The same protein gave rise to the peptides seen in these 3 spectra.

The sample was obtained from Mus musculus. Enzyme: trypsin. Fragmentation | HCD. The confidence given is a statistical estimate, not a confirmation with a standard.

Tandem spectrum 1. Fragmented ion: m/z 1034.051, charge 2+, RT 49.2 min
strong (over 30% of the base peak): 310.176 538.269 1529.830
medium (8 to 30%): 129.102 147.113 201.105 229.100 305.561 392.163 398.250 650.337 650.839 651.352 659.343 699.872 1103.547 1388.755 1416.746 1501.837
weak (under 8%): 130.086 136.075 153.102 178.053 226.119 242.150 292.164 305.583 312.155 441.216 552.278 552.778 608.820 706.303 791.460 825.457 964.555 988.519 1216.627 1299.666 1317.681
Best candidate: RLQPQTTYDITVLPMYK
Certainty: 99%
Other candidates: none found
Marked peaks: y4+ at 538.27 | y2+ at 310.18 | b13+ at 1529.83 | int(PM) at 229.10 | b9+ at 1103.55 | y5+ at 651.35 | b11-H2O++ M+1 at 650.84 | b11-H2O++ at 650.34 | a13+ at 1501.84 | b3+ at 398.25 | b12+ at 1416.75 | int(PMY) at 392.16 | b12-H2O++ at 699.87 | b11++ at 659.34 | int(PM-CO) at 201.11 | y1+ at 147.11 | a12+ at 1388.76 | y1-H2O+ at 129.10 | b11-H2O+ at 1299.67 | y2-H2O+ at 292.16 | y3+ at 441.22 | b8+ at 988.52 | Imm-Y at 136.08 | b11+ at 1317.68 | b10++ at 608.82 | b10+ at 1216.63 | int(PQTTYD) at 706.30 | b9++ M+1 at 552.78 | b7+ at 825.46 | int(QP) at 226.12 | b9++ at 552.28 | y1-NH3+ at 130.09 | y8+ at 964.56 | int(LQ) at 242.15

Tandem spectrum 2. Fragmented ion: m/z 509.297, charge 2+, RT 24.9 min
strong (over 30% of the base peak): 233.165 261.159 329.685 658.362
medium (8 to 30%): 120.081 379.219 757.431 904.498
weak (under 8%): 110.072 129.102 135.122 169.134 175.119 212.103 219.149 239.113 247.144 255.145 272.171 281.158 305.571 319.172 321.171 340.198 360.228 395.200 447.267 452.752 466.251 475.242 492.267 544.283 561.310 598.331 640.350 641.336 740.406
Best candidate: IFVPNKGSR
Certainty: 99%
Other candidates: none found
Marked peaks: y6+ at 658.36 | b2+ at 261.16 | a2+ at 233.17 | y6++ at 329.69 | y7+ at 757.43 | Imm-F at 120.08 | y7++ at 379.22 | y8+ at 904.50 | y5+ at 561.31 | int(FV-CO) at 219.15 | y1+ at 175.12 | y6-NH3+ at 641.34 | y4+ at 447.27 | y3+ at 319.17 | y6-NH3++ at 321.17 | int(PN) at 212.10 | y8++ at 452.75 | b3+ at 360.23 | y5++ at 281.16 | int(PNK) at 340.20 | y6-H2O+ at 640.35 | int(FV) at 247.14 | y5-NH3+ at 544.28 | y7-NH3+ at 740.41

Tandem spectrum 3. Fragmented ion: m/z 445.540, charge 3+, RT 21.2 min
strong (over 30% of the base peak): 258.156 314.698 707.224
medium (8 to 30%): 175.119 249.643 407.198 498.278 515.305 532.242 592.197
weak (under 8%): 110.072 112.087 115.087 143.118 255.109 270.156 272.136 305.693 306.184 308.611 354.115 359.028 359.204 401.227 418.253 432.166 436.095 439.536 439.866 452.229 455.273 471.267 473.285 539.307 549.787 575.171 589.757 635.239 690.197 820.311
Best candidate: DRC(+57.02)C(+57.02)DIPSRR
Certainty: 99%
Other candidates: none found
Marked peaks: y5++ at 314.70 | b5+ at 707.22 | y4++ at 258.16 | y1+ at 175.12 | y4-NH3+ at 498.28 | y4+ at 515.31 | b4+ at 592.20 | y9+++ at 407.20 | y4-NH3++ at 249.64 | y8++ at 532.24 | b2-NH3+ at 255.11 | parent-NH3+++ at 439.87 | Imm-R-NH3 at 112.09 | y3+ at 418.25 | b5-NH3+ at 690.20 | b5++ at 354.12 | b6+ at 820.31 | b2+ at 272.14 | b3+ at 432.17 | y5-NH3++ at 306.18 | y7++ at 452.23 | int(C(+57.02)C(+57.02)D) at 436.10 | y5-H2O++ at 305.69 | b4-NH3+ at 575.17 | y3-NH3+ at 401.23 | parent-H2O+++ at 439.54

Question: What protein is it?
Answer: Collagen alpha-1(XII) chain (Col12a1, Q60847).